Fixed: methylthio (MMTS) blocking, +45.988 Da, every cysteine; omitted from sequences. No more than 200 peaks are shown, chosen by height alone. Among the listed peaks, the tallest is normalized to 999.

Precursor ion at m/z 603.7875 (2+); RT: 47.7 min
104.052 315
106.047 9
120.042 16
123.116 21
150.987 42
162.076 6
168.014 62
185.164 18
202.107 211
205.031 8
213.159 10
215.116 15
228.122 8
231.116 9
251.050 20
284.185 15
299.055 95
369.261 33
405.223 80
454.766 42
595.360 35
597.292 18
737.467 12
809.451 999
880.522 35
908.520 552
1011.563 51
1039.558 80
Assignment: LVRPEVDVMC
Conf.: secure, 99%
PTMs: only the fixed ones | Molecular formula: C50H87N13O15S3 | Calculated monoisotopic mass: 1205.5607 Da | Precursor mass error: -0.2 ppm | Species: Homo sapiens | Termini: one end was not made by the enzyme | Order taken from the database: L1-V2, P4-E5, V6-D7
Peak labels: 168.01 = y1, 299.06 = y2, 213.16 = b2, 369.26 = b3, 595.36 = b5, 809.45 = b7, 908.52 = b8, 454.77 = b8++, 1039.56 = b9, 185.16 = a2, 880.52 = a8, 1011.56 = a9, 231.12 = int(VM), 104.05 = imm M

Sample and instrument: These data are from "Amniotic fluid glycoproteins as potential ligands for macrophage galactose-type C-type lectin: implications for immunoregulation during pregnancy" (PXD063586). Sample: Homo sapiens. Sample conditions: material: amniotic fluid. The digestion used trypsin. The mass spectrometer was Orbitrap Exploris 480.